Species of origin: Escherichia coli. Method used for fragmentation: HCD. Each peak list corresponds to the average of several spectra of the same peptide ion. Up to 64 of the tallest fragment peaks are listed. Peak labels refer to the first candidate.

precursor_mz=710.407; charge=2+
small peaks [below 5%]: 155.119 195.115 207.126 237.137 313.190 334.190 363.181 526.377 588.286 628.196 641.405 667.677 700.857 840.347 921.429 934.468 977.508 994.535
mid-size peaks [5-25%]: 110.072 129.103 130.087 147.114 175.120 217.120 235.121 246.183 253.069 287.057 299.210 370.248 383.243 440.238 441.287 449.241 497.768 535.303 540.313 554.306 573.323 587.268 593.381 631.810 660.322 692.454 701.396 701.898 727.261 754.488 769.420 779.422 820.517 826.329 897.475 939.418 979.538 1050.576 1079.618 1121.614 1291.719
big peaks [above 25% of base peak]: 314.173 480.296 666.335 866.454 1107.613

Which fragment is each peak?
y1 at 175.120 | y3 at 440.238 | y5 at 666.335 | y6 at 779.422 | y7 at 866.454 | y8 at 979.538 | y9 at 1050.576 | y10 at 1121.614 | y12 at 1291.719 | b3 at 299.210 | b4 at 370.248 | b5 at 441.287 | b7 at 641.405 | b8 at 754.488 | precursor-17^2+ at 701.898 | internal-GLAA at 313.190 | immonium H at 110.072

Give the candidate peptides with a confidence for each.
1) KGLAALSLPEHQR | 99%

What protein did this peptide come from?
Zinc chaperone YeiR (yeiR, P33030), residues 215 to 227.

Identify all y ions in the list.
y1, y3, y5, y6, y7, y8, y9, y10 and y12.

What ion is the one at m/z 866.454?
m/z 866.454 represents y7, namely the last 7 residues (SLPEHQR), charge 1+.